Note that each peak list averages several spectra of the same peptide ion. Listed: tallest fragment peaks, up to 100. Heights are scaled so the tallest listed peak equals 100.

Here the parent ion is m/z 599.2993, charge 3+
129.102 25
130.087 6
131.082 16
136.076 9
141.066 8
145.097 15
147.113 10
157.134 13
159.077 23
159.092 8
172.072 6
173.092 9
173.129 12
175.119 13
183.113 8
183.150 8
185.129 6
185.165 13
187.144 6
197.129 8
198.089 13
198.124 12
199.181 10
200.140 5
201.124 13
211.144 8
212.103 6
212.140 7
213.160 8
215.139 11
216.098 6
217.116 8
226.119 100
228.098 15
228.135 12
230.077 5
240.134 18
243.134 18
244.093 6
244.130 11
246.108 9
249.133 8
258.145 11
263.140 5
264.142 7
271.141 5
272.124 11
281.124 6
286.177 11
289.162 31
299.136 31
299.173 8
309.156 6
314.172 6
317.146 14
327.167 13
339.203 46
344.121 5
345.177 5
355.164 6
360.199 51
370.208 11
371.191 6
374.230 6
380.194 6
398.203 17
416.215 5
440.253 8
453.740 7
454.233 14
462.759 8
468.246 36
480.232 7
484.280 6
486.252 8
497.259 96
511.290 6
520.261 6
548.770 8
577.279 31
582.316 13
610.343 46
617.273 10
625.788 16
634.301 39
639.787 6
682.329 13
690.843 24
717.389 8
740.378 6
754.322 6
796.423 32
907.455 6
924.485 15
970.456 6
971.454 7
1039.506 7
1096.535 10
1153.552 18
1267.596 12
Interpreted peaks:
175.119 y1
289.162 y3
360.199 y4
497.259 y5
249.133 y5^2
610.343 y6
796.423 y7
924.485 y8
1039.506 y9
520.261 y9^2
1096.535 y10
548.770 y10^2
1153.552 y11
577.279 y11^2
1267.596 y12
634.301 y12^2
690.843 y13^2
740.378 y14^2
159.077 b2
216.098 b3
317.146 b4
416.215 b5
480.232 y5-NH3
907.455 y8-NH3
454.233 y8-NH3^2
625.788 y12-NH3^2
141.066 b2-H2O
198.089 b3-H2O
299.136 b4-H2O
398.203 b5-H2O
511.290 b6-H2O
131.082 a2
172.072 int. NG
173.129 int. TV-CO
183.113 int. TV-H2O
185.165 int. VL-CO
200.140 int. LN-CO
201.124 int. TV
213.160 int. VL
228.098 int. SGT-H2O
228.135 int. LN
230.077 int. GGD
240.134 int. GTV-H2O
244.093 int. DQ
246.108 int. SGT
258.145 int. GTV
344.121 int. NGGD
345.177 int. SGTV
159.092 imm W
Proposed peptide: ASGTVLNGGDQWIHAGGR
Chance of being right: 99%
Modified residues: none | Backbone bonds with an ion: 15 of 17 | Order not fixed by the main ion series: A1-S2

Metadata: In terms of species, the sample is from Escherichia coli. MS2 fragmentation method: HCD.